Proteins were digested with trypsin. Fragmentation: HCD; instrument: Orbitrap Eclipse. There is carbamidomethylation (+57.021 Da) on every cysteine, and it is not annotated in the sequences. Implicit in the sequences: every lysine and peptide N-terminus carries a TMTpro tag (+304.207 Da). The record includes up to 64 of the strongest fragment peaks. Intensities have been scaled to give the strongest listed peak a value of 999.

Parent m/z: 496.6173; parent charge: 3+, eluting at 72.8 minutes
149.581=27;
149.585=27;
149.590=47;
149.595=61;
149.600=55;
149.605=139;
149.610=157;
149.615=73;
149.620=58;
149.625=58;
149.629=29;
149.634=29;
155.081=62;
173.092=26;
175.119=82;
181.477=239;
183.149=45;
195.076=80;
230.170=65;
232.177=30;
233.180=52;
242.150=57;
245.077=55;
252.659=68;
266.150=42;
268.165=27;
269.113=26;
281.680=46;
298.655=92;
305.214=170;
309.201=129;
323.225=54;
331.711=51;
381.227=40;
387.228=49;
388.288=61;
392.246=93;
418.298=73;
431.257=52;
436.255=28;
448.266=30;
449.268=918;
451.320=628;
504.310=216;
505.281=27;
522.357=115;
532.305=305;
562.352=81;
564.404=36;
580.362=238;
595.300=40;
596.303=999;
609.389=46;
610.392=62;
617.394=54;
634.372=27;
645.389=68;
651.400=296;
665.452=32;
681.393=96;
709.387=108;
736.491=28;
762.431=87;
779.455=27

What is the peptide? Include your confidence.
SGM[Oxidation]LQAEK (confidence 0.99)

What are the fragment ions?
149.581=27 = n/a;
149.585=27 = n/a;
149.590=47 = n/a;
149.595=61 = n/a;
149.600=55 = n/a;
149.605=139 = n/a;
149.610=157 = n/a;
149.615=73 = n/a;
149.620=58 = n/a;
149.625=58 = n/a;
149.629=29 = n/a;
149.634=29 = n/a;
155.081=62 = n/a;
173.092=26 = n/a;
175.119=82 = n/a;
181.477=239 = n/a;
183.149=45 = n/a;
195.076=80 = n/a;
230.170=65 = n/a;
232.177=30 = n/a;
233.180=52 = n/a;
242.150=57 = internal-LQ;
245.077=55 = n/a;
252.659=68 = n/a;
266.150=42 = n/a;
268.165=27 = n/a;
269.113=26 = n/a;
281.680=46 = y2-H2O^2;
298.655=92 = n/a;
305.214=170 = tag ion;
309.201=129 = n/a;
323.225=54 = n/a;
331.711=51 = n/a;
381.227=40 = y4-H2O^2;
387.228=49 = n/a;
388.288=61 = n/a;
392.246=93 = b1;
418.298=73 = n/a;
431.257=52 = b2-H2O;
436.255=28 = n/a;
448.266=30 = n/a;
449.268=918 = b2;
451.320=628 = y1;
504.310=216 = n/a;
505.281=27 = n/a;
522.357=115 = n/a;
532.305=305 = b3-CH4SO;
562.352=81 = y2-H2O;
564.404=36 = n/a;
580.362=238 = y2;
595.300=40 = n/a;
596.303=999 = b3;
609.389=46 = n/a;
610.392=62 = n/a;
617.394=54 = n/a;
634.372=27 = y3-NH3;
645.389=68 = b4-CH4SO;
651.400=296 = y3;
665.452=32 = n/a;
681.393=96 = a4;
709.387=108 = b4;
736.491=28 = n/a;
762.431=87 = y4-NH3;
779.455=27 = y4

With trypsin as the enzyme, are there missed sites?
No.

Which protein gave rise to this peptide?
Nucleoprotein TPR (TPR, P12270, Homo sapiens), residues 1318 to 1325; the same sequence is also encoded elsewhere (other genes: 1).

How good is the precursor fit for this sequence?
Taking 496.6176 as the calculated m/z, the error equals -0.7 ppm.

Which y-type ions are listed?
y1, y2, y3 and y4.